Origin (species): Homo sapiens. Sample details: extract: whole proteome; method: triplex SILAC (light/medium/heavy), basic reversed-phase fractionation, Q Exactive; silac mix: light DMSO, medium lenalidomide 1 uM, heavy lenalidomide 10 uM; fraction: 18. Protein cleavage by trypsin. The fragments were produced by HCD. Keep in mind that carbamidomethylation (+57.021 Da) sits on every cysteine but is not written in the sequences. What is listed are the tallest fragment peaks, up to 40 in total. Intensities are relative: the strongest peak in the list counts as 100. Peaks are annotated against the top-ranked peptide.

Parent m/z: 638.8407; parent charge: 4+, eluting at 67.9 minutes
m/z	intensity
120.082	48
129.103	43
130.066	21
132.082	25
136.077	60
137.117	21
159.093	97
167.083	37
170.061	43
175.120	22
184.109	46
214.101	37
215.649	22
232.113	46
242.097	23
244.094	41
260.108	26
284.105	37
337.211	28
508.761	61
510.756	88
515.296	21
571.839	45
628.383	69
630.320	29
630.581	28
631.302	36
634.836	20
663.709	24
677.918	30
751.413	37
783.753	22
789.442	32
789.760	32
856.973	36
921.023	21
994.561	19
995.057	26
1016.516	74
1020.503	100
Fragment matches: 175.120 y1 +R, 215.649 y3 2+ +VR, 337.211 y5 2+ +KD, 515.296 y8 2+ +QID, 571.839 y9 2+ +L, 628.383 y10 2+ +L, 677.918 y11 2+ +V, 856.973 y14 2+ +DNE, 921.023 y15 2+ +K, 994.561 y16 2+ +F, 751.413 y18 3+ +TY, 284.105 b2-NH3, 120.082 Imm-F, 136.077 Imm-Y, 159.093 Imm-W, 995.057 y16 2+ isotope
Top candidate: WNTYFKDNEVLLQIDKDVRR (99%)
Modifications: none; Chemical formula: C115H178N32O34; Monoisotopic mass: 2551.3183 Da; Precursor mass error: +6.0 ppm; Explained intensity: 39%; Bonds covered: 11 of 19; Source protein: TBC1 domain family member 13 (TBC1D13, Q9NVG8); Position in protein: 110-129